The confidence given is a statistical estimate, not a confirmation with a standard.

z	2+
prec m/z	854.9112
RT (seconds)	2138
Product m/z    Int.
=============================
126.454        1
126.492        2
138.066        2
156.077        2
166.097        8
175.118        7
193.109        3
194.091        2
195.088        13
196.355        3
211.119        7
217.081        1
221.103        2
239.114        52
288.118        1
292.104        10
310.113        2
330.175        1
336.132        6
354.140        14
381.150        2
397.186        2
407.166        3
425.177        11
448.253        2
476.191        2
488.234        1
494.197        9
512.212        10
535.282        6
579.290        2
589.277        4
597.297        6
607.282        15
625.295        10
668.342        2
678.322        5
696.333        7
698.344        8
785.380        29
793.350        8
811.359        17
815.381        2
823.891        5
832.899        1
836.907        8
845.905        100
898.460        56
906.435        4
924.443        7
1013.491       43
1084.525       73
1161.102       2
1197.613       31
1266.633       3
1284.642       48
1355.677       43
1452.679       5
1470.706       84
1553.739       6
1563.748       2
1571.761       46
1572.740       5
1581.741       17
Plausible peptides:
* HTDASLADISYSTTAR	99%
Elemental formula: C71H113N21O28 | Calculated monoisotopic mass: 1707.8064 Da | Share of listed intensity explained: 88% | Cleavages seen: 13 of 15 | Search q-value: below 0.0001 | Precursor neutral mass: 1707.808 Da
Peak assignments:
ion	m/z
prec-H2O²⁺	845.91
y14	1470.71
y10	1084.53
y8	898.46
b2	239.11
y12	1284.64
y15	1571.76
y9	1013.49
y13	1355.68
y11	1197.61
y7	785.38
b8	811.36
b6-H2O	607.28
b3	354.14
b4	425.18
b6	625.30
b5	512.21
b5-H2O	494.20
y6	698.34
b8-H2O	793.35
y1	175.12
b7	696.33
b9	924.44
a2	211.12
y15-H2O	1553.74
a6	597.30
y5	535.28
b3-H2O	336.13
b7-H2O	678.32
y14-H2O	1452.68
b9-H2O	906.44
b4-H2O	407.17
y12-H2O	1266.63
b2-H2O	221.10
a4	397.19
y4	448.25
internal-TD	217.08
y3-NH3	330.18
internal-TDA	288.12

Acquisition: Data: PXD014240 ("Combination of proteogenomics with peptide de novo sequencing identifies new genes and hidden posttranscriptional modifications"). The sample derives from Sordaria macrospora. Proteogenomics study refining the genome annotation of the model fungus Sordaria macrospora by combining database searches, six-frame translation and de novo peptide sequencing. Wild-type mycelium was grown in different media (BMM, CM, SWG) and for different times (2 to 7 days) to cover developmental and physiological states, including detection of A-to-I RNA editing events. The sample: strain: R19027 (wild type); genotype: wild type; genome: PRJNA391581; material: mycelium; time: 7 days; medium: BMM liquid medium; method: trypsin digestion, pH 8. The protease here was trypsin.